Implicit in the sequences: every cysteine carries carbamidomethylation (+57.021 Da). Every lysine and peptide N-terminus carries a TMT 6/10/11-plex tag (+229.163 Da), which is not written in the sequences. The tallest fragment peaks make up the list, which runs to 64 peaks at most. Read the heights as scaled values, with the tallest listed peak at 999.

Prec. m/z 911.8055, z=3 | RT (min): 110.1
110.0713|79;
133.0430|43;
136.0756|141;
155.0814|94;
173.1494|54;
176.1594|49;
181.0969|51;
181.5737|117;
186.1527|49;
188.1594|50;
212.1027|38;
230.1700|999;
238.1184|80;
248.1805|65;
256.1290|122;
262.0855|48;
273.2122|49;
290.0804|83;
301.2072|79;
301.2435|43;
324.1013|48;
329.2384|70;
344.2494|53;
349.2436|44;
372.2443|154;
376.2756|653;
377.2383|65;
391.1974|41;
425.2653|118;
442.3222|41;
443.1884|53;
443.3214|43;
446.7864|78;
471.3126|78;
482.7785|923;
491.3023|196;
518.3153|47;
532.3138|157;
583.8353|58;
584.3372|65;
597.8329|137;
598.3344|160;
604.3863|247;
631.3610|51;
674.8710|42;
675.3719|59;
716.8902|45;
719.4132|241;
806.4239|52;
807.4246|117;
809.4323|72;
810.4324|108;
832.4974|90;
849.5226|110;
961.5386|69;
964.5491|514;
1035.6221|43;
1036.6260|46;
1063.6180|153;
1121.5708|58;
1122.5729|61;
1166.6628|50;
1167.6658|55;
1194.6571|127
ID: FKDDVMPGTYCEIDLDK
How sure: firm
Other candidates: none close
Elemental formula: C113[13C]12H196N23[15N]3O37S2
Theoretical neutral mass: 2732.4010 Da
Mass error: -2.3 ppm
Explained intensity: 76%
Cleavages seen: 13 of 16
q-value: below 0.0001
Source protein: Transmembrane 9 superfamily member 3 (Tm9sf3, Q9ET30)
Peak assignments: 133.0430 (imm. C(cam)), 136.0756 (imm. Y), 155.0814 (internal-PG), 230.1700 (cleaved tag), 238.1184 (internal-PGT-H2O), 256.1290 (internal-PGT), 262.0855 (internal-CE-CO), 290.0804 (internal-CE), 324.1013 (internal-YC), 349.2436 (a1), 376.2756 (y1), 377.2383 (b1), 425.2653 (b3++), 482.7785 (b4++), 491.3023 (y2), 532.3138 (b5++), 597.8329 (b6++), 598.3344 (b6++ M+1), 604.3863 (y3), 674.8710 (b8++), 675.3719 (b8++ M+1), 719.4132 (y4), 832.4974 (y5), 849.5226 (b3), 961.5386 (y6), 964.5491 (b4), 1035.6221 (a5), 1036.6260 (a5 M+1), 1063.6180 (b5), 1121.5708 (y7), 1122.5729 (y7 M+1), 1166.6628 (a6), 1167.6658 (a6 M+1), 1194.6571 (b6)

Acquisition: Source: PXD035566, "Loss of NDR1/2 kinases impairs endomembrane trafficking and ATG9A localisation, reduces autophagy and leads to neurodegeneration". Sample origin: Mus musculus. Recorded for this sample: strain: C57BL/6J background; material: hippocampus; time: postnatal day 20; extract: total proteome (phospho-enrichment flow-through), high-pH reversed-phase fraction; tmt mix: 5 control and 5 Ndr1/2 double knockout hippocampi; fraction: high-pH fraction 4. The proteins had been digested by trypsin. Tandem mass spectra were obtained on Orbitrap Eclipse by means of HCD fragmentation.